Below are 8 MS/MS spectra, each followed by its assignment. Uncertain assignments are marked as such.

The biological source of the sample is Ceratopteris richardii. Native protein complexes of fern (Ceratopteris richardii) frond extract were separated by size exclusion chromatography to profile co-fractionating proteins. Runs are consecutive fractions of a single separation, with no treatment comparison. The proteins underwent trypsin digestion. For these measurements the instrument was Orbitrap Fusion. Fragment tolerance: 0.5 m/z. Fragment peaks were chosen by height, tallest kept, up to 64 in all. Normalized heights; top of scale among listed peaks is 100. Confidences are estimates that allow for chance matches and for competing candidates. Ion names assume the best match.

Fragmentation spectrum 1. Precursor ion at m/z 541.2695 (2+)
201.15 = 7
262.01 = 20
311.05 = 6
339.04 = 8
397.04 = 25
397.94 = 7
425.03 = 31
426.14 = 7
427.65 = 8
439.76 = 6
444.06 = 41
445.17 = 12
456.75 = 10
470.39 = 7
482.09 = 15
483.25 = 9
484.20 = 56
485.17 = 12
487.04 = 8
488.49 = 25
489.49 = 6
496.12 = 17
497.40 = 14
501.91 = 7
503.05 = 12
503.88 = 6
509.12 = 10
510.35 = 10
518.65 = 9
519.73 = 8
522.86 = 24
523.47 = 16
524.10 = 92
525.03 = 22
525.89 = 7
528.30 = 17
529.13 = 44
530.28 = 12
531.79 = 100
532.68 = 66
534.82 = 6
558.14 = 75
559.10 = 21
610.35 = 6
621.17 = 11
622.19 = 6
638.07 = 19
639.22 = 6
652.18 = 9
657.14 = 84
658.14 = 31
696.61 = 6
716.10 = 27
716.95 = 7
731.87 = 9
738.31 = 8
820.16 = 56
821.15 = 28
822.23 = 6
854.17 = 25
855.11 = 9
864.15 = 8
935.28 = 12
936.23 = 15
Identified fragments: 262.01 b3, 397.04 a4, 425.03 b4, 444.06 y4, 445.17 y4 iso1, 484.20 y8++, 496.12 a5, 524.10 b5, 525.03 b5 iso1, 531.79 precursor-H2O++, 558.14 y5, 559.10 y5 iso1, 621.17 b6-NH3, 622.19 b6-NH3 iso1, 638.07 b6, 657.14 y6, 658.14 y6 iso1, 820.16 y7, 821.15 y7 iso1, 864.15 b8, 935.28 b9
Leading candidate: GGFYVNPEAK, high
Error: +0.4 ppm; Bond coverage: 7 of 9; Neutral mass: 1080.524 Da

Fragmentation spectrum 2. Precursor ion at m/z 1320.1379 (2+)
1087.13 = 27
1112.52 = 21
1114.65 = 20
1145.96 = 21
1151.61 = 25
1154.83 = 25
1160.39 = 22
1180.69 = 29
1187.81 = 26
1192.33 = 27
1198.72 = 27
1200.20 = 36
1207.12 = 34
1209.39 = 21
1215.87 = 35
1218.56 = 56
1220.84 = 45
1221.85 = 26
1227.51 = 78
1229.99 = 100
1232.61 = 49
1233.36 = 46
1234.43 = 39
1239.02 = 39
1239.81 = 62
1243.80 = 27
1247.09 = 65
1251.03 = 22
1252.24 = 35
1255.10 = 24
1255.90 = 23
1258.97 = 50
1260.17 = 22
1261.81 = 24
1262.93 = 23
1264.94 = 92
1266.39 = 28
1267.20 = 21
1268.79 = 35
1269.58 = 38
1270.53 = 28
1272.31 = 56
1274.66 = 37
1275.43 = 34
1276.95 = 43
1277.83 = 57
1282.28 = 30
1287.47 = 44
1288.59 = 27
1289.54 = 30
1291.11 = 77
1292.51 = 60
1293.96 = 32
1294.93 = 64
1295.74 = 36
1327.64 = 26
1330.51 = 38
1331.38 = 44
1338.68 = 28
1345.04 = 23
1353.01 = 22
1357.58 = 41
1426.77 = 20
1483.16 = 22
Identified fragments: no assignments
Leading candidate: unidentified
Neutral mass: 2638.261 Da

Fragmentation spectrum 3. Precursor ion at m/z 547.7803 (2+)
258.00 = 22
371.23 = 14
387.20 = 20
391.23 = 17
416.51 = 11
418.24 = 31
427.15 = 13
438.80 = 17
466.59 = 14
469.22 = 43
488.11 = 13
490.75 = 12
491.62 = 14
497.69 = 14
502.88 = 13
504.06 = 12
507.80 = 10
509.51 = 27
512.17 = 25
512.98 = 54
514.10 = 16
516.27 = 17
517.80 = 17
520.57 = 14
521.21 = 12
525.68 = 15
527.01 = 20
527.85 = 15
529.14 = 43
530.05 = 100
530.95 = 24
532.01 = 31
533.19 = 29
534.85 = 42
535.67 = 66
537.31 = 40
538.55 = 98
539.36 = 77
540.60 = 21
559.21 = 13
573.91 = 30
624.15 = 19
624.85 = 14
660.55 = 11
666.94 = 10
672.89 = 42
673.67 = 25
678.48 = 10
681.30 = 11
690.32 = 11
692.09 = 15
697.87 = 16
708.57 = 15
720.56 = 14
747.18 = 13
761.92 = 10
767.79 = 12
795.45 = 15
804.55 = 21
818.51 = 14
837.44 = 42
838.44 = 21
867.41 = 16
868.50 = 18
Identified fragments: no assignments
Leading candidate: no confident match
Neutral mass: 1093.546 Da

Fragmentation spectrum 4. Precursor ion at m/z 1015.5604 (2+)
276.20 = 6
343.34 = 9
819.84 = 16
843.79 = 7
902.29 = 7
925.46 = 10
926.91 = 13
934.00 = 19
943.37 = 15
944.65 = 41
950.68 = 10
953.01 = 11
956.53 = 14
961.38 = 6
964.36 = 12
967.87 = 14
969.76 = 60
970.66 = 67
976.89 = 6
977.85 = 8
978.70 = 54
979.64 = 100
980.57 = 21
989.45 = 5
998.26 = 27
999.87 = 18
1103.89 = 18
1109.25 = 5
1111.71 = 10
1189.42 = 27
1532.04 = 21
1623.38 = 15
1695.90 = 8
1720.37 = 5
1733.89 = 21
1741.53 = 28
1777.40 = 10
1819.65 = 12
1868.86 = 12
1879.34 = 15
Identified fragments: no assignments
Leading candidate: unidentified
Neutral mass: 2029.106 Da

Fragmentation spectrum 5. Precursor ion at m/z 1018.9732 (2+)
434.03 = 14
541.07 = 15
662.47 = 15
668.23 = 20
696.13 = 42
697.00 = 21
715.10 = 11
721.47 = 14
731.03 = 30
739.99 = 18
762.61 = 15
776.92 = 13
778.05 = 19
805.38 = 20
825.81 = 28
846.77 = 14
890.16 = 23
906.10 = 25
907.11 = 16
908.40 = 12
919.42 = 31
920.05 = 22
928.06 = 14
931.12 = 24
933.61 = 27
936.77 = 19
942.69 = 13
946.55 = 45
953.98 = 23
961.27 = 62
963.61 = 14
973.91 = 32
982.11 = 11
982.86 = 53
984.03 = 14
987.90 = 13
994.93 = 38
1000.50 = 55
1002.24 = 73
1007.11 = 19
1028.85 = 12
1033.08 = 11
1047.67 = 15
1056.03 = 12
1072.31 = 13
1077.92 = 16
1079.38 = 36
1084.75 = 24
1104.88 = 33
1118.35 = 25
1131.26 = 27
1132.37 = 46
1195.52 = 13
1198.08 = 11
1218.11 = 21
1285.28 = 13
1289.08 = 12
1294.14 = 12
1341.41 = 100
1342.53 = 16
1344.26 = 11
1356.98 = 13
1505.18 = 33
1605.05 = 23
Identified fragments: 434.03 y4, 541.07 b6-H2O, 668.23 a7, 696.13 b7, 697.00 b7 iso1, 739.99 y13++, 906.10 b9, 907.11 b9 iso1, 919.42 y8, 961.27 y18++, 1118.35 b11, 1131.26 y10, 1341.41 y12, 1342.53 y12 iso1
Leading candidate: DISGGEHPLPDQEEVSAEK, medium
Neutral mass: 2035.932 Da

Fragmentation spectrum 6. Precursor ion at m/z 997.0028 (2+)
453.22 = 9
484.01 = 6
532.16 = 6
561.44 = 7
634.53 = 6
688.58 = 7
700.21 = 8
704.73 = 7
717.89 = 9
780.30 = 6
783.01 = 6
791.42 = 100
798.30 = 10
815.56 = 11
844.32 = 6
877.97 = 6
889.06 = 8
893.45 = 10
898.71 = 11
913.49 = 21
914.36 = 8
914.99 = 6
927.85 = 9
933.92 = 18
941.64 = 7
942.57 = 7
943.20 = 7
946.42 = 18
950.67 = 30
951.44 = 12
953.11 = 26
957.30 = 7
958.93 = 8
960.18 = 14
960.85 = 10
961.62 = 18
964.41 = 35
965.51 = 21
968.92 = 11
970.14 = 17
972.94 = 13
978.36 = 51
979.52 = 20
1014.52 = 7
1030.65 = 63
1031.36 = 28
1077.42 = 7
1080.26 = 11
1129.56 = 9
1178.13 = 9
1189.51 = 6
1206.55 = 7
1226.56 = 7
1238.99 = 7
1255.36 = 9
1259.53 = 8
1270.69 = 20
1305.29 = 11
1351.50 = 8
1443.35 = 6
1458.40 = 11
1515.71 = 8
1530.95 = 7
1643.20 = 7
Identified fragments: 798.30 y8-H2O, 913.49 y9, 914.36 y9 iso1, 961.62 y19++ or b10-H2O, 1014.52 y10, 1351.50 y13
Leading candidate: ASAVLAEYSSTPSNANAIAR, very low / TTGLHPRTDYGAQTYRR, very low
Neutral mass: 1991.991 Da

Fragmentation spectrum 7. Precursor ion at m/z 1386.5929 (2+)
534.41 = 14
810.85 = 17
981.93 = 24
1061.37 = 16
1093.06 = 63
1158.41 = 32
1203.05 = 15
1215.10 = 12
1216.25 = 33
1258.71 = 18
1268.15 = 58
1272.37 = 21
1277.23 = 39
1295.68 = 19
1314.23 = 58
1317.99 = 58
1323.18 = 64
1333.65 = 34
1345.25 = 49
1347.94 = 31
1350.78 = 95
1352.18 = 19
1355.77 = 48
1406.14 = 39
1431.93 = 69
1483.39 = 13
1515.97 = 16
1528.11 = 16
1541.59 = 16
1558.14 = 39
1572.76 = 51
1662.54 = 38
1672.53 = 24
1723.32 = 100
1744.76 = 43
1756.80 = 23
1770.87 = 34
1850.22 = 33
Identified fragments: no assignments
Leading candidate: unassigned
Neutral mass: 2771.171 Da

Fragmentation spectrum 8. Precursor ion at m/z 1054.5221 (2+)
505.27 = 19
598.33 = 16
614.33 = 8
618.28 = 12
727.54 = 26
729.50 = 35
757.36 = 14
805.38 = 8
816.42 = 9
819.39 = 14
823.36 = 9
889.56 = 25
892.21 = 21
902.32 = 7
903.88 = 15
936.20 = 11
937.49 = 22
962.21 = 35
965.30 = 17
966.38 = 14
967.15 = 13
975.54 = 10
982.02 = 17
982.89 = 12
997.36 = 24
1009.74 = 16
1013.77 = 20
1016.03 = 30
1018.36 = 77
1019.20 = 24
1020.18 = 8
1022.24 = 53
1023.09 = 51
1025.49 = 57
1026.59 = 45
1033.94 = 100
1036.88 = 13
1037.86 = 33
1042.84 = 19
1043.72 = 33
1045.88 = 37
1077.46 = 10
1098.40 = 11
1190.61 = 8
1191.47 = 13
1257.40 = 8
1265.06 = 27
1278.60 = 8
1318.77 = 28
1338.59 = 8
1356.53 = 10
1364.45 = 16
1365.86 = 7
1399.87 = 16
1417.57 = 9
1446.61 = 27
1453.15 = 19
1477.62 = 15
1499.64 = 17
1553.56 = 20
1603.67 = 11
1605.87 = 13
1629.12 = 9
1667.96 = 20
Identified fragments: 505.27 y4, 614.33 b5-NH3, 618.28 y5, 727.54 b6-NH3, 902.32 y8, 975.54 b9, 1045.88 precursor-H2O++, 1190.61 y12, 1364.45 y14, 1477.62 y15, 1603.67 b16, 1605.87 y16
Leading candidate: QFLNQLSSGGSSVQGLDQSR, fairly high
Error: +0.1 ppm; Bond coverage: 8 of 19; Organism: Ceratopteris richardii; Neutral mass: 2107.030 Da